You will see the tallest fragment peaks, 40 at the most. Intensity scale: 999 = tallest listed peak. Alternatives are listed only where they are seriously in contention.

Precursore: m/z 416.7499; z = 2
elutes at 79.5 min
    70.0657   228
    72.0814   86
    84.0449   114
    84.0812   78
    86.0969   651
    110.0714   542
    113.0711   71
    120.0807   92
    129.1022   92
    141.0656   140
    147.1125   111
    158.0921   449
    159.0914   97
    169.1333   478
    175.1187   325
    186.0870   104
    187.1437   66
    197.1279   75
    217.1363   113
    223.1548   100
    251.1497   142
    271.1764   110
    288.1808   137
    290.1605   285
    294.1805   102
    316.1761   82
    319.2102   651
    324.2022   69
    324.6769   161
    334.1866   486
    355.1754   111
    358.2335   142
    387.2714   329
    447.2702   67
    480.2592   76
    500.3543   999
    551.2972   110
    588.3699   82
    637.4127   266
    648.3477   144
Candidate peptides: {"IMTNLLK": "90%"}
Calculated monoisotopic mass: 831.4888 Da | Cleavages seen: 2 of 6 | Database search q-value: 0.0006 | Observed mass: 831.485 Da
Assigned peaks: 86.0969 immonium L/I, 217.1363 a2, 147.1125 y1, 129.1022 y1-H2O, 588.3699 y5, 84.0812 immonium K-NH3

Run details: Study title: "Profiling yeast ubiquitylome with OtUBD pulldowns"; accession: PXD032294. Sample species: Saccharomyces cerevisiae. Sample conditions: material: whole cell lysate, affinity pulldown eluate; medium: YPD; time: mid-exponential phase. Proteins were digested with trypsin. The data come from Q Exactive.